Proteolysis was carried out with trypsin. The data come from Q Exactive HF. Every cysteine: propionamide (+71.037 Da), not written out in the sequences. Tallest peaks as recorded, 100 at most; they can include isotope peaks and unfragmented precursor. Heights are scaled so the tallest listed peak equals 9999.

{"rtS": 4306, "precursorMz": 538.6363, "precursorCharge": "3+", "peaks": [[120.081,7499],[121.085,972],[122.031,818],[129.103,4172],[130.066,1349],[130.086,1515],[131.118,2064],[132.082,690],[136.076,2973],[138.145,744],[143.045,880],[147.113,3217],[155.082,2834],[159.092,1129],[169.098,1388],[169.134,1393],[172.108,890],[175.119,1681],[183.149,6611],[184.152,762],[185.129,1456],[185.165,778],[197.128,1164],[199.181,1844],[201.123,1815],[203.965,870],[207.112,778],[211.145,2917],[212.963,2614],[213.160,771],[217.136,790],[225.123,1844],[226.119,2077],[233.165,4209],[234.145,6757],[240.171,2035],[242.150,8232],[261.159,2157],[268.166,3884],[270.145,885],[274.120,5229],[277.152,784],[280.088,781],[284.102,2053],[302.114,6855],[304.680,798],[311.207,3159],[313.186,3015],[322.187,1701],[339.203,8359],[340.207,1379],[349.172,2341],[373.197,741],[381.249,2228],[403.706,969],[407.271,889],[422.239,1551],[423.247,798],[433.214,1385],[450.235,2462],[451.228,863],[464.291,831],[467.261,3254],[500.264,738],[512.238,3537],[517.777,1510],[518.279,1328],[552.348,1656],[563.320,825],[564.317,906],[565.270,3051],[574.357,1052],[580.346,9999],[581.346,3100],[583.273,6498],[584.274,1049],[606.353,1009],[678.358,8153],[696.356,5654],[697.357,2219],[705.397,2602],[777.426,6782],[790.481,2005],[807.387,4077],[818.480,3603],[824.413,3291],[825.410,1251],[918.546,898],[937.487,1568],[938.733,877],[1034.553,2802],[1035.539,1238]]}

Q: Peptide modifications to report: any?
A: Nope.

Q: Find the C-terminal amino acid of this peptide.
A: Residue: lysine (K).

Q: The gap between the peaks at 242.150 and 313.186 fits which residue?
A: The gap comes to 71.036. The residue that fits is alanine (A), residue mass 71.037.

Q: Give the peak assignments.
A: 129.103 y1-H2O, 130.086 y1-NH3, 136.076 immonium Y, 147.113 y1, 155.082 PG internal, 169.098 AP internal, 183.149 IP-CO internal, 184.152 IP-CO internal isotope, 185.129 LA internal, 211.145 IP internal, 225.123 b2-NH3, 226.119 APG internal, 234.145 y2, 242.150 b2, 268.166 PGI internal, 313.186 b3, 339.203 PLQ internal, 340.207 PLQ internal isotope, 349.172 y3, 381.249 GIPL internal, 403.706 y7-H2O++, 450.235 b5-NH3, 467.261 b5, 512.238 y4, 517.777 y9++, 518.279 y9++ isotope, 552.348 a6, 563.320 b6-NH3, 580.346 b6, 581.346 b6 isotope, 583.273 y5, 584.274 y5 isotope, 696.356 y6, 697.357 y6 isotope, 790.481 b8, 807.387 y7-NH3, 824.413 y7, 825.410 y7 isotope, 918.546 b9, 937.487 y8, 1034.553 y9

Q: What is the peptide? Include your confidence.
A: LQAPGIPLQLAYDSK - 0.99